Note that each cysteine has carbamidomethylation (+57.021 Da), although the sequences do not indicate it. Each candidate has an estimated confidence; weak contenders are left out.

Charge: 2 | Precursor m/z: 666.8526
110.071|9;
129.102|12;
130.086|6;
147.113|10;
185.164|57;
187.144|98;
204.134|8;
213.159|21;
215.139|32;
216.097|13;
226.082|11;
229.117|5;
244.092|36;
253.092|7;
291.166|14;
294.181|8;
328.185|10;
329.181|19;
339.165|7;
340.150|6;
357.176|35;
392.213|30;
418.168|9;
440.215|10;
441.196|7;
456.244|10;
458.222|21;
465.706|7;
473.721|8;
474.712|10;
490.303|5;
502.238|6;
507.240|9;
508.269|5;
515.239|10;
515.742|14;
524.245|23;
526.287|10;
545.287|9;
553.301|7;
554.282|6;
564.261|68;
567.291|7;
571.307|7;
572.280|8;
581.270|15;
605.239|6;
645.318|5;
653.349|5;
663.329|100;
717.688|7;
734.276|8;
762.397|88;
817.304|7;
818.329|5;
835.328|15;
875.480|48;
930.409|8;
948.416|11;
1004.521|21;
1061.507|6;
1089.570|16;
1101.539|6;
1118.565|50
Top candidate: TLNELVVGDTSGK (prob. 0.99)
Molecular formula: C56H97N15O22
Monoisotopic mass: 1331.6933 Da
Error: -2.0 ppm
Species: Homo sapiens
Precursor neutral mass: 1331.691 Da
Assigned peaks:
110.071|9 (?);
129.102|12 (y1-H2O);
130.086|6 (y1-NH3);
147.113|10 (y1);
185.164|57 (LV-CO internal);
187.144|98 (a2);
204.134|8 (y2);
213.159|21 (LV internal);
215.139|32 (b2);
216.097|13 (NE-CO internal);
226.082|11 (NE-H2O internal);
229.117|5 (?);
244.092|36 (NE internal);
253.092|7 (?);
291.166|14 (y3);
294.181|8 (?);
328.185|10 (?);
329.181|19 (b3);
339.165|7 (LNE-H2O internal);
340.150|6 (?);
357.176|35 (LNE internal);
392.213|30 (y4);
418.168|9 (?);
440.215|10 (b4-H2O);
441.196|7 (b4-NH3);
456.244|10 (NELV internal);
458.222|21 (b4);
465.706|7 (?);
473.721|8 (?);
474.712|10 (?);
490.303|5 (?);
502.238|6 (?);
507.240|9 (y5);
508.269|5 (?);
515.239|10 (?);
515.742|14 (?);
524.245|23 (?);
526.287|10 (?);
545.287|9 (?);
553.301|7 (b5-H2O);
554.282|6 (b5-NH3);
564.261|68 (y6);
567.291|7 (?);
571.307|7 (b5);
572.280|8 (?);
581.270|15 (?);
605.239|6 (?);
645.318|5 (y7-H2O);
653.349|5 (b6-NH3);
663.329|100 (y7);
717.688|7 (?);
734.276|8 (?);
762.397|88 (y8);
817.304|7 (?);
818.329|5 (?);
835.328|15 (?);
875.480|48 (y9);
930.409|8 (?);
948.416|11 (?);
1004.521|21 (y10);
1061.507|6 (?);
1089.570|16 (?);
1101.539|6 (y11-NH3);
1118.565|50 (y11)

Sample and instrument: The analysed material came from Homo sapiens. Peptide fragmentation: HCD.